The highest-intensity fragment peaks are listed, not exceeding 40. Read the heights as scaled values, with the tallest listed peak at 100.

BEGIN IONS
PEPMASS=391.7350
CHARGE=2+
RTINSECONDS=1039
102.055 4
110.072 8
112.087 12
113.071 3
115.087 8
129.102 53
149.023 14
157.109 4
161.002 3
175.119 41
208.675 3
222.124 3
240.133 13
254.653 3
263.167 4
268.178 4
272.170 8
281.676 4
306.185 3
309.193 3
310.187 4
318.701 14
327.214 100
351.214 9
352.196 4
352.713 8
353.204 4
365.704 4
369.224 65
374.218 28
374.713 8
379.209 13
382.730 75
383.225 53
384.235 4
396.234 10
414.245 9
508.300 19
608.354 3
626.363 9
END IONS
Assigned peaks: 112.087: Imm-R-NH3; 157.109: y1-H2O; 175.119: y1; 240.133: b3-H2O; 254.653: y4-NH3++; 263.167: y4++; 272.170: y2; 351.214: y3-H2O; 352.196: y3-NH3; 369.224: y3; 382.730: precursor-H2O++; 383.225: precursor-NH3++; 396.234: b4-H2O; 414.245: b4; 508.300: y4-NH3; 608.354: b6
Assignment: GTVRPPR (prob. 70%); other (prob. 30%)

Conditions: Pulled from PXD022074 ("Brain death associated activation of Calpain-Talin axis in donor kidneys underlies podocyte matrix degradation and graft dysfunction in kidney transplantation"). This one is from Homo sapiens. Recorded for this sample: run type: fraction series; material: kidney cortex biopsy, pooled; fraction: gel slice 18. The proteins were cleaved with trypsin. MS used: Q Exactive HF.